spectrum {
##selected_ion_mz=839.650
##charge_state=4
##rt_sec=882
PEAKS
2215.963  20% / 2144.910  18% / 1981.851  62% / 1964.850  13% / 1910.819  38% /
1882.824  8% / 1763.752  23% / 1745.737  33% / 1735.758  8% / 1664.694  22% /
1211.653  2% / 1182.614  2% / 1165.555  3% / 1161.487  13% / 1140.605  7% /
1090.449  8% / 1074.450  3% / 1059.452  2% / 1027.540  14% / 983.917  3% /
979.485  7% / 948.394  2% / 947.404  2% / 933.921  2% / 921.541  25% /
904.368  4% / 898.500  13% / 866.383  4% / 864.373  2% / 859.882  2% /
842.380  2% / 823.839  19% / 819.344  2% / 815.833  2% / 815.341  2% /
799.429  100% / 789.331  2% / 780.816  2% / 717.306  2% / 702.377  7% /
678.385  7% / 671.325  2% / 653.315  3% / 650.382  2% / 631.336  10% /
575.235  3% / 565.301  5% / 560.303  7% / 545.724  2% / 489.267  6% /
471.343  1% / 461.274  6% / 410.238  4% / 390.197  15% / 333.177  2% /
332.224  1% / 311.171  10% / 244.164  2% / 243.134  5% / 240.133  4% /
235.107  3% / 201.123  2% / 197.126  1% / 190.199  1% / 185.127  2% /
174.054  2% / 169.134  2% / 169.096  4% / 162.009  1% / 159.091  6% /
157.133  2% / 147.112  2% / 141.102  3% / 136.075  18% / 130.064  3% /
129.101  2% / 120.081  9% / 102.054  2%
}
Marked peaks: [(102.054, "immonium E"), (120.081, "immonium F"), (129.101, "y1-18"), (136.075, "immonium Y"), (141.102, "int. PA-28"), (147.112, "y1"), (157.133, "int. AL-28"), (159.091, "immonium W"), (169.096, "int. PA"), (169.134, "int. VP-28"), (185.127, "int. AL"), (197.126, "int. VP"), (235.107, "int. AY"), (240.133, "int. PAA"), (243.134, "int. LE"), (311.171, "int. PAAA"), (333.177, "y3"), (390.197, "y4"), (410.238, "int. PAAAV"), (489.267, "y5"), (545.724, "b10^2"), (560.303, "y6"), (575.235, "b6"), (631.336, "y7"), (702.377, "y8"), (717.306, "b14^2"), (780.816, "b16-17^2"), (789.331, "b16^2"), (799.429, "y9"), (823.839, "b17-18^2"), (898.500, "y10"), (904.368, "b9"), (947.404, "b19-17^2"), (1027.540, "y11"), (1090.449, "b10"), (1140.605, "y12"), (1161.487, "b11"), (1211.653, "y13"), (1664.694, "b17"), (1735.758, "a18"), (1745.737, "b18-18"), (1763.752, "b18"), (1882.824, "a19"), (1910.819, "b19"), (1964.850, "b20-17"), (1981.851, "b20"), (2144.910, "b21"), (2215.963, "b22")]
Call: DGAHHGPTMWAGTNSGSVFAYALEVPAAAVGGEK
Confidence in the match: 99%
PTMs: none
Elemental formula: C148H219N41O47S
Explained intensity: 85%
Bonds covered: 22 of 33
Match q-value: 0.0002
Measured neutral mass: 3354.571 Da

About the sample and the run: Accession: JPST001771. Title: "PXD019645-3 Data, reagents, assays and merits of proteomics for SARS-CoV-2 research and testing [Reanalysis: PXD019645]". Sample details: material: cells. Proteolytic enzyme: trypsin. The instrument used was Orbitrap Fusion Lumos.